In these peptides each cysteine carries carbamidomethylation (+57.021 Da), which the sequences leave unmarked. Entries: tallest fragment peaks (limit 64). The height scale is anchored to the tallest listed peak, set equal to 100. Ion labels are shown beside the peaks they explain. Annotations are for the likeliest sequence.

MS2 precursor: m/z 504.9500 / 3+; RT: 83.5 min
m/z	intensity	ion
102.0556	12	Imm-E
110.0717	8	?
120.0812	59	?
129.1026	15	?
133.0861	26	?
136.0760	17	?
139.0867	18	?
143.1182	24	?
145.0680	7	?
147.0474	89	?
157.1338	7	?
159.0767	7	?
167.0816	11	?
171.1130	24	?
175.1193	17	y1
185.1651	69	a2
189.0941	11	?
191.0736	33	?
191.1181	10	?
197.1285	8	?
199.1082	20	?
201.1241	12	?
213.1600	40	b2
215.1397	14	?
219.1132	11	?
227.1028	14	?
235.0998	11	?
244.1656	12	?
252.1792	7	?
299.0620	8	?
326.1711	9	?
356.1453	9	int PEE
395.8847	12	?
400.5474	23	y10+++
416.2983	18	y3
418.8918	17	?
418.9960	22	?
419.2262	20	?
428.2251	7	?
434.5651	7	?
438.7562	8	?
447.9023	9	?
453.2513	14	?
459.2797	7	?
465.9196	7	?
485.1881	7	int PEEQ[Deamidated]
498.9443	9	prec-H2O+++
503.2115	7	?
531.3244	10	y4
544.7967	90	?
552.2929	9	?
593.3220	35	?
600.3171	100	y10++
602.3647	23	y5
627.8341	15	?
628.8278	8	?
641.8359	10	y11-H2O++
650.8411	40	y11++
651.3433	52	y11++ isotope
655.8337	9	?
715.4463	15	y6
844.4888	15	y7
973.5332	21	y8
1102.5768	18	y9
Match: VLTPEEQ[Deamidated]LADKLR
Conf.: 0.99
Lower-ranked matches: none in contention
Modifications: deamidation on Q7 | Chemical formula: C66H113N17O23 | Matched intensity: 39% | Bonds covered: 10 of 12 | Source protein: Eukaryotic translation initiation factor 3 subunit J (EIF3J, O75822) | Neutral mass: 1511.828 Da

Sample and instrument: The sample is from Homo sapiens. Conditions of this sample: strain: SH-SY5Y; material: cells; genotype: tetracycline-inducible TrkA expression, induced; treatment: NGF, unstimulated control (SILAC mix); method: Q Exactive, triple SILAC labelling; extract: TrkA interactome pull-down; silac time points: 0, 5, 10 min. Digestion was done with trypsin. MS2 fragmentation method: HCD.